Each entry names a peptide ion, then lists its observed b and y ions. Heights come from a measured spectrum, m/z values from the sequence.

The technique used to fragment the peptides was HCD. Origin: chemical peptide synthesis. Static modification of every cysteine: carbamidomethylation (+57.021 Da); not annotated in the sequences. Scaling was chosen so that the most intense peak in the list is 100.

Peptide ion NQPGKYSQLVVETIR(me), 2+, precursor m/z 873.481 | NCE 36
m/z 189.135 intensidad 66 <y1+>
m/z 243.109 intensidad 24 <b2+>
m/z 403.266 intensidad 21 <y3+>
m/z 532.309 intensidad 16 <y4+>
m/z 631.377 intensidad 39 <y5+>
m/z 675.393 intensidad 14 <y11++>
m/z 688.341 intensidad 5 <b6+>
m/z 703.904 intensidad 11 <y12++>
m/z 730.446 intensidad 38 <y6+>
m/z 752.430 intensidad 60 <y13++>
m/z 843.530 intensidad 36 <y7+>
m/z 971.588 intensidad 29 <y8+>
m/z 1058.620 intensidad 100 <y9+>
m/z 1221.684 intensidad 100 <y10+>
m/z 1349.779 intensidad 15 <y11+>
m/z 1406.800 intensidad 23 <y12+>
m/z 1503.853 intensidad 71 <y13+>

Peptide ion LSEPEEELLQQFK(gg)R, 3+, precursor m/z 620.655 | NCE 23
m/z 175.119 intensidad 4 <y1+>
m/z 201.123 intensidad 13 <b2+>
m/z 330.166 intensidad 6 <b3+>
m/z 346.696 intensidad 2 <y4++>
m/z 410.725 intensidad 6 <y5++>
m/z 417.257 intensidad 5 <y2+>
m/z 467.267 intensidad 5 <y6++>
m/z 523.809 intensidad 3 <y7++>
m/z 564.325 intensidad 12 <y3+>
m/z 588.330 intensidad 3 <y8++>
m/z 652.852 intensidad 3 <y9++>
m/z 685.304 intensidad 1 <b6+>
m/z 692.384 intensidad 16 <y4+>
m/z 717.373 intensidad 3 <y10++>
m/z 765.899 intensidad 100 <y11++>
m/z 814.346 intensidad 6 <b7+>
m/z 820.442 intensidad 11 <y5+>
m/z 830.420 intensidad 29 <y12++>
m/z 873.936 intensidad 34 <y13++>
m/z 927.431 intensidad 12 <b8+>
m/z 933.526 intensidad 4 <y6+>
m/z 1040.515 intensidad 4 <b9+>
m/z 1046.611 intensidad 1 <y7+>
m/z 1168.573 intensidad 1 <b10+>

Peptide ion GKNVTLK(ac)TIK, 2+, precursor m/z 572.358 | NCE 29
m/z 147.113 intensidad 15 <y1+>
m/z 186.124 intensidad 69 <b2+>
m/z 260.197 intensidad 4 <y2+>
m/z 300.167 intensidad 16 <b3+>
m/z 361.245 intensidad 11 <y3+>
m/z 399.235 intensidad 15 <b4+>
m/z 500.283 intensidad 3 <b5+>
m/z 531.350 intensidad 14 <y4+>
m/z 543.848 intensidad 9 <y9++>
m/z 613.367 intensidad 3 <b6+>
m/z 644.434 intensidad 15 <y5+>
m/z 745.482 intensidad 76 <y6+>
m/z 783.472 intensidad 4 <b7+>
m/z 844.550 intensidad 43 <y7+>
m/z 884.520 intensidad 4 <b8+>
m/z 958.593 intensidad 100 <y8+>
m/z 997.604 intensidad 3 <b9+>

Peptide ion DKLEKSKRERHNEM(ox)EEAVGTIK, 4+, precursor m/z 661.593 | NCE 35
m/z 147.113 intensidad 93 <y1+>
m/z 244.129 intensidad 33 <b2+>
m/z 260.197 intensidad 30 <y2+>
m/z 357.213 intensidad 18 <b3+>
m/z 361.245 intensidad 7 <y3+>
m/z 418.266 intensidad 19 <y4+>
m/z 486.256 intensidad 4 <b4+>
m/z 517.334 intensidad 7 <y5+>
m/z 550.961 intensidad 2 <b13+++>
m/z 588.372 intensidad 11 <y6+>
m/z 599.972 intensidad 2 <b14+++>
m/z 605.632 intensidad 1 <y15+++>
m/z 642.987 intensidad 9 <b15+++>
m/z 648.330 intensidad 7 <y16+++>
m/z 677.341 intensidad 9 <y17+++>
m/z 686.001 intensidad 23 <b16+++>
m/z 709.680 intensidad 34 <b17+++>
m/z 717.414 intensidad 7 <y7+>
m/z 720.039 intensidad 19 <y18+++>
m/z 742.703 intensidad 10 <b18+++>
m/z 761.710 intensidad 13 <b19+++>
m/z 763.053 intensidad 38 <y19+++>
m/z 795.392 intensidad 28 <b20+++>
m/z 800.748 intensidad 100 <y20+++>
m/z 846.457 intensidad 4 <y8+>
m/z 899.455 intensidad 3 <b14++>
m/z 963.976 intensidad 4 <b15++>
m/z 993.492 intensidad 3 <y9+>
m/z 1015.508 intensidad 3 <y17++>
m/z 1028.497 intensidad 6 <b16++>
m/z 1064.016 intensidad 13 <b17++>
m/z 1113.550 intensidad 7 <b18++>
m/z 1142.061 intensidad 9 <b19++>

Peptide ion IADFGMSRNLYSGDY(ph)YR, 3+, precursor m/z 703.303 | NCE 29
m/z 175.119 intensidad 4 <y1+>
m/z 185.128 intensidad 24 <b2+>
m/z 300.155 intensidad 24 <b3+>
m/z 420.650 intensidad 3 <y6++>
m/z 447.224 intensidad 2 <b4+>
m/z 496.735 intensidad 4 <b9++>
m/z 581.212 intensidad 13 <y3+>
m/z 693.796 intensidad 3 <y10++>
m/z 696.239 intensidad 4 <y4+>
m/z 737.312 intensidad 11 <y11++>
m/z 753.260 intensidad 16 <y5+>
m/z 802.832 intensidad 10 <y12++>
m/z 831.343 intensidad 59 <y13++>
m/z 840.292 intensidad 33 <y6+>
m/z 904.877 intensidad 58 <y14++>
m/z 962.390 intensidad 100 <y15++>
m/z 992.462 intensidad 8 <b9+>
m/z 997.909 intensidad 64 <y16++>
m/z 1003.356 intensidad 14 <y7+>
m/z 1105.546 intensidad 6 <b10+>
m/z 1116.440 intensidad 3 <y8+>
m/z 1230.483 intensidad 3 <y9+>

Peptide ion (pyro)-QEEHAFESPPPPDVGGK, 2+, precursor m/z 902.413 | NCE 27
m/z 147.113 intensidad 4 <y1+>
m/z 204.134 intensidad 6 <y2+>
m/z 261.156 intensidad 22 <y3+>
m/z 360.224 intensidad 27 <y4+>
m/z 475.251 intensidad 3 <y5+>
m/z 507.183 intensidad 44 <b4+>
m/z 568.238 intensidad 1 <b10++>
m/z 572.304 intensidad 13 <y6+>
m/z 578.221 intensidad 52 <b5+>
m/z 669.357 intensidad 32 <y7+>
m/z 717.854 intensidad 12 <y14++>
m/z 725.289 intensidad 31 <b6+>
m/z 766.409 intensidad 33 <y8+>
m/z 782.376 intensidad 4 <y15++>
m/z 854.332 intensidad 44 <b7+>
m/z 863.462 intensidad 100 <y9+>
m/z 941.364 intensidad 51 <b8+>
m/z 950.494 intensidad 34 <y10+>
m/z 1038.416 intensidad 11 <b9+>
m/z 1079.537 intensidad 18 <y11+>
m/z 1135.469 intensidad 6 <b10+>
m/z 1226.605 intensidad 26 <y12+>
m/z 1232.522 intensidad 1 <b11+>
m/z 1297.642 intensidad 13 <y13+>
m/z 1444.602 intensidad 7 <b13+>
m/z 1543.670 intensidad 5 <b14+>
m/z 1600.691 intensidad 2 <b15+>
m/z 1657.713 intensidad 1 <b16+>

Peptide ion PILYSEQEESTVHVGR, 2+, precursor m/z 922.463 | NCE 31
m/z 175.119 intensidad 6 <y1+>
m/z 211.144 intensidad 100 <b2+>
m/z 232.140 intensidad 53 <y2+>
m/z 324.228 intensidad 76 <b3+>
m/z 331.209 intensidad 25 <y3+>
m/z 468.268 intensidad 55 <y4+>
m/z 487.292 intensidad 24 <b4+>
m/z 567.336 intensidad 7 <y5+>
m/z 574.324 intensidad 6 <b5+>
m/z 668.384 intensidad 7 <y6+>
m/z 679.321 intensidad 16 <y12++>
m/z 703.366 intensidad 6 <b6+>
m/z 755.416 intensidad 37 <y7+>
m/z 760.852 intensidad 24 <y13++>
m/z 817.394 intensidad 61 <y14++>
m/z 831.425 intensidad 8 <b7+>
m/z 873.936 intensidad 5 <y15++>
m/z 884.458 intensidad 42 <y8+>
m/z 960.467 intensidad 8 <b8+>
m/z 1013.501 intensidad 41 <y9+>
m/z 1089.510 intensidad 5 <b9+>
m/z 1141.560 intensidad 43 <y10+>
m/z 1270.602 intensidad 29 <y11+>
m/z 1357.634 intensidad 91 <y12+>
m/z 1513.717 intensidad 8 <b13+>
m/z 1520.698 intensidad 63 <y13+>
m/z 1612.785 intensidad 8 <b14+>
m/z 1633.782 intensidad 20 <y14+>

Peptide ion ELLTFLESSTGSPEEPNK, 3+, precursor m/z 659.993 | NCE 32
m/z 147.113 intensidad 12 <y1+>
m/z 243.134 intensidad 59 <b2+>
m/z 244.129 intensidad 10 <y4++>
m/z 261.156 intensidad 17 <y2+>
m/z 356.218 intensidad 5 <b3+>
m/z 357.177 intensidad 49 <y6++>
m/z 358.208 intensidad 75 <y3+>
m/z 457.266 intensidad 7 <b4+>
m/z 487.251 intensidad 20 <y4+>
m/z 604.334 intensidad 15 <b5+>
m/z 713.346 intensidad 100 <y6+>
m/z 717.418 intensidad 8 <b6+>
m/z 800.378 intensidad 24 <y7+>
m/z 846.461 intensidad 5 <b7+>
m/z 857.400 intensidad 53 <y8+>
m/z 958.448 intensidad 17 <y9+>
m/z 1045.480 intensidad 11 <y10+>
m/z 1132.512 intensidad 11 <y11+>

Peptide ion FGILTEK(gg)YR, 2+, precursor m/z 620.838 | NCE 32
m/z 175.119 intensidad 8 <y1+>
m/z 205.097 intensidad 18 <b2+>
m/z 318.181 intensidad 28 <b3+>
m/z 338.182 intensidad 8 <y2+>
m/z 405.709 intensidad 2 <y5++>
m/z 431.265 intensidad 2 <b4+>
m/z 462.251 intensidad 5 <y6++>
m/z 580.320 intensidad 17 <y3+>
m/z 709.363 intensidad 32 <y4+>
m/z 810.410 intensidad 100 <y5+>
m/z 923.495 intensidad 81 <y6+>
m/z 1036.579 intensidad 6 <y7+>
m/z 1093.600 intensidad 13 <y8+>

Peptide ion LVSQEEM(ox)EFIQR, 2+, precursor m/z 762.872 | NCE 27
m/z 175.119 intensidad 37 <y1+>
m/z 213.160 intensidad 50 <b2+>
m/z 300.192 intensidad 10 <b3+>
m/z 303.178 intensidad 38 <y2+>
m/z 416.262 intensidad 21 <y3+>
m/z 563.330 intensidad 28 <y4+>
m/z 613.280 intensidad 11 <y9++>
m/z 656.796 intensidad 39 <y10++>
m/z 692.373 intensidad 24 <y5+>
m/z 839.408 intensidad 35 <y6+>
m/z 968.451 intensidad 50 <y7+>
m/z 1097.493 intensidad 80 <y8+>
m/z 1225.552 intensidad 12 <y9+>
m/z 1312.584 intensidad 100 <y10+>

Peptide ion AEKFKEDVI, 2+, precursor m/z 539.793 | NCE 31
m/z 132.102 intensidad 67 <y1+>
m/z 201.087 intensidad 62 <b2+>
m/z 231.170 intensidad 26 <y2+>
m/z 329.182 intensidad 12 <b3+>
m/z 367.198 intensidad 3 <b6++>
m/z 424.711 intensidad 78 <b7++>
m/z 439.753 intensidad 81 <y7++>
m/z 474.245 intensidad 100 <b8++>
m/z 476.250 intensidad 25 <b4+>
m/z 504.274 intensidad 17 <y8++>
m/z 603.335 intensidad 19 <y5+>
m/z 604.345 intensidad 14 <b5+>
m/z 733.388 intensidad 14 <b6+>
m/z 750.403 intensidad 57 <y6+>
m/z 848.415 intensidad 42 <b7+>
m/z 878.498 intensidad 57 <y7+>
m/z 947.483 intensidad 57 <b8+>

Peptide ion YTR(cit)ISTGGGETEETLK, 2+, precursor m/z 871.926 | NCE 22
m/z 147.113 intensidad 6 <y1+>
m/z 260.197 intensidad 4 <y2+>
m/z 265.118 intensidad 10 <b2+>
m/z 361.245 intensidad 8 <y3+>
m/z 422.203 intensidad 48 <b3+>
m/z 490.287 intensidad 8 <y4+>
m/z 535.287 intensidad 54 <b4+>
m/z 604.786 intensidad 2 <y12++>
m/z 619.330 intensidad 3 <y5+>
m/z 622.320 intensidad 10 <b5+>
m/z 661.328 intensidad 2 <y13++>
m/z 720.377 intensidad 8 <y6+>
m/z 723.367 intensidad 6 <b6+>
m/z 739.870 intensidad 40 <y14++>
m/z 780.389 intensidad 4 <b7+>
m/z 790.394 intensidad 7 <y15++>
m/z 837.410 intensidad 3 <b8+>
m/z 849.420 intensidad 4 <y7+>
m/z 906.441 intensidad 10 <y8+>
m/z 963.463 intensidad 20 <y9+>
m/z 1020.484 intensidad 43 <y10+>
m/z 1023.474 intensidad 4 <b10+>
m/z 1121.532 intensidad 30 <y11+>
m/z 1208.564 intensidad 100 <y12+>
m/z 1253.564 intensidad 2 <b12+>
m/z 1321.648 intensidad 36 <y13+>
m/z 1382.607 intensidad 2 <b13+>
m/z 1478.733 intensidad 2 <y14+>
m/z 1483.655 intensidad 2 <b14+>
m/z 1596.739 intensidad 3 <b15+>

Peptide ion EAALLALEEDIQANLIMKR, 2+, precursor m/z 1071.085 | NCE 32
m/z 175.119 intensidad 56 <y1+>
m/z 201.087 intensidad 11 <b2+>
m/z 272.124 intensidad 89 <b3+>
m/z 303.214 intensidad 11 <y2+>
m/z 385.208 intensidad 100 <b4+>
m/z 434.254 intensidad 56 <y3+>
m/z 498.292 intensidad 61 <b5+>
m/z 547.338 intensidad 17 <y4+>
m/z 569.329 intensidad 78 <b6+>
m/z 660.423 intensidad 11 <y5+>
m/z 682.413 intensidad 11 <b7+>
m/z 774.465 intensidad 33 <y6+>
m/z 786.924 intensidad 17 <y13++>
m/z 811.456 intensidad 28 <b8+>
m/z 822.443 intensidad 33 <y14++>
m/z 845.503 intensidad 50 <y7+>
m/z 878.985 intensidad 11 <y15++>
m/z 935.527 intensidad 17 <y16++>
m/z 973.561 intensidad 67 <y8+>
m/z 1055.526 intensidad 17 <b10+>
m/z 1086.645 intensidad 61 <y9+>
m/z 1201.672 intensidad 50 <y10+>
m/z 1330.715 intensidad 61 <y11+>
m/z 1459.757 intensidad 78 <y12+>
m/z 1572.841 intensidad 61 <y13+>
m/z 1643.879 intensidad 50 <y14+>
m/z 1756.963 intensidad 11 <y15+>

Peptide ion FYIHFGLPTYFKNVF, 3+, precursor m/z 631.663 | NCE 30
m/z 166.086 intensidad 79 <y1+>
m/z 265.155 intensidad 9 <y2+>
m/z 311.139 intensidad 29 <b2+>
m/z 327.684 intensidad 3 <y5++>
m/z 379.198 intensidad 5 <y3+>
m/z 383.190 intensidad 5 <b6++>
m/z 409.216 intensidad 3 <y6++>
m/z 439.732 intensidad 4 <b7++>
m/z 488.258 intensidad 7 <b8++>
m/z 507.293 intensidad 25 <y4+>
m/z 508.266 intensidad 44 <y8++>
m/z 561.282 intensidad 33 <b4+>
m/z 654.361 intensidad 35 <y5+>
m/z 708.350 intensidad 16 <b5+>
m/z 735.382 intensidad 7 <y12++>
m/z 765.372 intensidad 56 <b6+>
m/z 814.917 intensidad 10 <b13++>
m/z 817.424 intensidad 24 <y6+>
m/z 864.451 intensidad 9 <b14++>
m/z 878.456 intensidad 100 <b7+>
m/z 918.472 intensidad 13 <y7+>
m/z 1015.525 intensidad 11 <y8+>
m/z 1076.556 intensidad 10 <b9+>
m/z 1239.620 intensidad 4 <b10+>
m/z 1386.688 intensidad 7 <b11+>